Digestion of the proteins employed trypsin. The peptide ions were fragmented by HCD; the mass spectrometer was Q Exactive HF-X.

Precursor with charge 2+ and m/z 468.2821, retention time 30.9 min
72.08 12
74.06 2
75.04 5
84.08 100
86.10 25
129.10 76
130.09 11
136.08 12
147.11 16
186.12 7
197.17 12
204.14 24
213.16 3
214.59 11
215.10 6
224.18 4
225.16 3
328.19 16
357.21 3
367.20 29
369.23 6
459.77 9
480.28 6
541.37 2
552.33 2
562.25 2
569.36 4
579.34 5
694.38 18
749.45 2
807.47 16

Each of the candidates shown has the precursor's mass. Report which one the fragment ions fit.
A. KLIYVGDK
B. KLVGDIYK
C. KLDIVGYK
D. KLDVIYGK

Select D (KLDVIYGK).

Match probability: 0.99
Marked peaks: {"Imm-V": 72.08, "Imm-K-NH3": 84.08, "Imm-L/I": 86.10, "y1-H2O": 129.10, "y1-NH3": 130.09, "Imm-Y": 136.08, "y1": 147.11, "y2-H2O": 186.12, "y2": 204.14, "int. VI": 213.16, "int. DV": 215.10, "b2-H2O": 224.18, "b2-NH3": 225.16, "int. LDV": 328.19, "b3": 357.21, "y3": 367.20, "prec-NH3(2+)": 459.77, "y4": 480.28, "a5": 541.37, "b5": 569.36, "y5": 579.34, "y6": 694.38, "y7": 807.47}